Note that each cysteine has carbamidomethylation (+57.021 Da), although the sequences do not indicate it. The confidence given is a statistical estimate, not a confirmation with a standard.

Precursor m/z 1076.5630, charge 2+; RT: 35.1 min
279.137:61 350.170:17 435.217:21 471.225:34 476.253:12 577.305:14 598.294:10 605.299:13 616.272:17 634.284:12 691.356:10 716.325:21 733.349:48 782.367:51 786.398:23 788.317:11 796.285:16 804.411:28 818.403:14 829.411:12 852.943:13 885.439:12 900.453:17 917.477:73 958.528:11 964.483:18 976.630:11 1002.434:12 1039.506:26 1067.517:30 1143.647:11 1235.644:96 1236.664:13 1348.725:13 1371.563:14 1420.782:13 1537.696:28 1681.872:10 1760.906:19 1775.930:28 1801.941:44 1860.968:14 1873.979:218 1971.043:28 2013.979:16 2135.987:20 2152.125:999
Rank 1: EQNVYVALPVHPEVQVAPY
Match confidence: 0.99
Modifications: none
Monoisotopic mass: 2151.1001 Da
Explained intensity: 32%
Specificity: one end was not made by the enzyme
Stretches of unproven order: E1-V4, P9-V10, H11-V14, Q15-V16
Assigned peaks:
279.137 61 y2
350.170 17 y3
435.217 21 unassigned
471.225 34 b4
476.253 12 int NVYV
577.305 14 y5
598.294 10 unassigned
605.299 13 unassigned
616.272 17 b5-H2O
634.284 12 b5
691.356 10 unassigned
716.325 21 b6-NH3
733.349 48 b6
782.367 51 unassigned
786.398 23 unassigned
788.317 11 unassigned
796.285 16 unassigned
804.411 28 unassigned
818.403 14 unassigned
829.411 12 unassigned
852.943 13 unassigned
885.439 12 y8-NH3
900.453 17 b8-NH3
917.477 73 b8
958.528 11 unassigned
964.483 18 unassigned
976.630 11 unassigned
1002.434 12 unassigned
1039.506 26 y9
1067.517 30 unassigned
1143.647 11 unassigned
1235.644 96 y11
1236.664 13 unassigned
1348.725 13 y12
1371.563 14 unassigned
1420.782 13 unassigned
1537.696 28 unassigned
1681.872 10 y15
1760.906 19 unassigned
1775.930 28 unassigned
1801.941 44 unassigned
1860.968 14 unassigned
1873.979 218 b17
1971.043 28 b18
2013.979 16 unassigned
2135.987 20 unassigned
2152.125 999 unassigned

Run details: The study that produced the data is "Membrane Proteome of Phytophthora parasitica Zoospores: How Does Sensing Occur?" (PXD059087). This sample is of Phytophthora nicotianae origin. Conditions of this sample: material: zoospore flagella membrane fraction; time: zoospore stage; medium: V8 liquid medium, then 2% water agar for 7 days, zoospores released in water; extract: membrane-enriched (Mem-PER), SDS-PAGE gel band in-gel tryptic digest. The digestion used trypsin. The instrument used was timsTOF Pro.